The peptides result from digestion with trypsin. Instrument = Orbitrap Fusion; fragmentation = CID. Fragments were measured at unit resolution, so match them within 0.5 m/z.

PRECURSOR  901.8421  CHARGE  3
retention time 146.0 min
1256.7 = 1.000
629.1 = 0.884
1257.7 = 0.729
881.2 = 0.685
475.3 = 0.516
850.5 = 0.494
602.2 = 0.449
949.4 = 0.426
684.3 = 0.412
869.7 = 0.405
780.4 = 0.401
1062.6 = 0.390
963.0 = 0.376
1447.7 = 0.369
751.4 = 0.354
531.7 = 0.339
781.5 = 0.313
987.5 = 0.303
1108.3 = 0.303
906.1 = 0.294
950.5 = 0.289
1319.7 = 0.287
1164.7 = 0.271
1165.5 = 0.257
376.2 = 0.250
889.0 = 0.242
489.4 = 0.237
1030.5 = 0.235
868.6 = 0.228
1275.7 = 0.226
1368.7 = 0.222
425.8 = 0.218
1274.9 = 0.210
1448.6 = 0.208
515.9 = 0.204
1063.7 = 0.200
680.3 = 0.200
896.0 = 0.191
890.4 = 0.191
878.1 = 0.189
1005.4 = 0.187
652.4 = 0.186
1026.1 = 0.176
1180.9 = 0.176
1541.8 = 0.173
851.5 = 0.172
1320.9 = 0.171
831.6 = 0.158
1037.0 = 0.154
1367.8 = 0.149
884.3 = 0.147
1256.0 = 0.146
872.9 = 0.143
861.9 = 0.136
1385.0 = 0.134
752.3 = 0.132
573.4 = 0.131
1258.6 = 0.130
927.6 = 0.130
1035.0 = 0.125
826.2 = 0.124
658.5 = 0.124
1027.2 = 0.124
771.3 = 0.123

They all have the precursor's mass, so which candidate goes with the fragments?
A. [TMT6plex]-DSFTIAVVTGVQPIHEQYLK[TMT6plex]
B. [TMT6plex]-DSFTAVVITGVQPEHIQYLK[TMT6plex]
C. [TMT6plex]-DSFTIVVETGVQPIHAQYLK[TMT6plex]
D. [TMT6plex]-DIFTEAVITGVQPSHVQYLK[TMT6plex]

(B)
How many b and y ions does each candidate match? 16 for A, 24 for B, 12 for C and 11 for D.

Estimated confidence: 0.99
Peak annotations:
y1	376.2
b6^2+	425.8
b7^2+	475.3
y2	489.4
y6^2+	515.9
b8^2+	531.7
y8^2+	629.1
y3	652.4
b4	680.3
b5	751.4
b5 isotope	752.3
y11^2+	771.3
y4	780.4
b6	850.5
b6 isotope	851.5
y13^2+	878.1
prec-H2O^3+	896.0
b15^2+	906.1
y14^2+	927.6
b7	949.4
b7 isotope	950.5
b16^2+	963.0
y6	1030.5
b8	1062.6
b8 isotope	1063.7
b18^2+	1108.3
b19^2+	1164.7
y8	1256.7
y8 isotope	1257.7
b11	1319.7
y9-NH3	1367.8
b12	1447.7
b12 isotope	1448.6